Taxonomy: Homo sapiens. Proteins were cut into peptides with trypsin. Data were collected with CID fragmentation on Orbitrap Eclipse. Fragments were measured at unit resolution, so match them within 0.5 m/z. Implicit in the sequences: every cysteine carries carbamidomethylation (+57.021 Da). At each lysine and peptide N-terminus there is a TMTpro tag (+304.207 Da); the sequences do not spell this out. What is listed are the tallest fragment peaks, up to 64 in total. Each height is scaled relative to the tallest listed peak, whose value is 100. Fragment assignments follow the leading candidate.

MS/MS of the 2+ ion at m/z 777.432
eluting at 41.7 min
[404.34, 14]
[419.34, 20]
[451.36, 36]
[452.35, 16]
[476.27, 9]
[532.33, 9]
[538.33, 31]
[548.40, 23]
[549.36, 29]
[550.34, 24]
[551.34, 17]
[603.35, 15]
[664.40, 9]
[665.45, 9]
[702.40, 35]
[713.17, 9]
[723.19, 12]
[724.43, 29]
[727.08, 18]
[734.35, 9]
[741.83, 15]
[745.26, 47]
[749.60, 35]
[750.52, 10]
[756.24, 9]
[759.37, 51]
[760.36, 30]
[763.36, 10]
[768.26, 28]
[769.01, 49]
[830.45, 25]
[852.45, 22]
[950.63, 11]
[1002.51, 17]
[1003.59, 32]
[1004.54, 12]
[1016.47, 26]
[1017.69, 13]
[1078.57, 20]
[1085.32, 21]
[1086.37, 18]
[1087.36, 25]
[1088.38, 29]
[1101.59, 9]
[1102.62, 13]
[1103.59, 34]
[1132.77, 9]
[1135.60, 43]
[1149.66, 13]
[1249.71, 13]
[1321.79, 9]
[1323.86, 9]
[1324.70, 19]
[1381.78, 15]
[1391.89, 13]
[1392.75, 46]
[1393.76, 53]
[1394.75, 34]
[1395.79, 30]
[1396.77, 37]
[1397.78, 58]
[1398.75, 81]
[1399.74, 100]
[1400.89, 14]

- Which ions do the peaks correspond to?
  451.36 is y1 +K, 538.33 is y2 +S, 724.43 is y3 +W, 852.45 is y4 +Q, 1078.57 is y6 +PE, 1135.60 is y7 +G, 419.34 is b1 +N, 476.27 is b2 +G, 702.40 is b4 +PE, 830.45 is b5 +Q, 1016.47 is b6 +W, 1103.59 is b7 +S

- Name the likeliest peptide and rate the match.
    NGPEQWSK (firm)